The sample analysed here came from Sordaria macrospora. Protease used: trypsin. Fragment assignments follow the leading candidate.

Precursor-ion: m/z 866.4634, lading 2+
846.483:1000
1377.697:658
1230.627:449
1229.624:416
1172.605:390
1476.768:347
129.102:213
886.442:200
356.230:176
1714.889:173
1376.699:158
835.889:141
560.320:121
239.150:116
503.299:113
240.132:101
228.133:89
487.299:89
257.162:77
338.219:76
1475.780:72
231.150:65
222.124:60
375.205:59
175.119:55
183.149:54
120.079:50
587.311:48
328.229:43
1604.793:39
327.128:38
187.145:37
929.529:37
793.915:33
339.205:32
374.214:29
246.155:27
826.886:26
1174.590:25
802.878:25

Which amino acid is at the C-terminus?
The residue is arginine (R).

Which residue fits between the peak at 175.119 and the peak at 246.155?
The residue matching the gap of 71.036 is alanine (A), residue mass 71.037.

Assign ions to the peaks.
[(120.079, "F immonium"), (175.119, "y1+"), (228.133, "int. QV"), (239.150, "b2-H2O+"), (240.132, "b2-NH3+"), (246.155, "y2+"), (257.162, "b2+"), (327.128, "int. PGGD"), (338.219, "b3-H2O+"), (339.205, "b3-NH3+"), (356.230, "b3+"), (374.214, "y3+"), (375.205, "int. QVF"), (487.299, "y4+"), (503.299, "b4+"), (560.320, "b5+"), (846.483, "y7+"), (886.442, "b9+"), (1172.605, "y11+"), (1229.624, "y12+"), (1230.627, "y12+ M+1"), (1376.699, "y13+"), (1475.780, "y14+")]

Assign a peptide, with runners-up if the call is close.
KQVFGPGGDPYVLQAR (very strong)

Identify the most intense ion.
m/z 846.483 is identified as y7+, representing the last 7 residues (PYVLQAR), charge 1+.

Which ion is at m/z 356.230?
It is b3+ at m/z 356.230: the first 3 residues (KQV), charge 1+.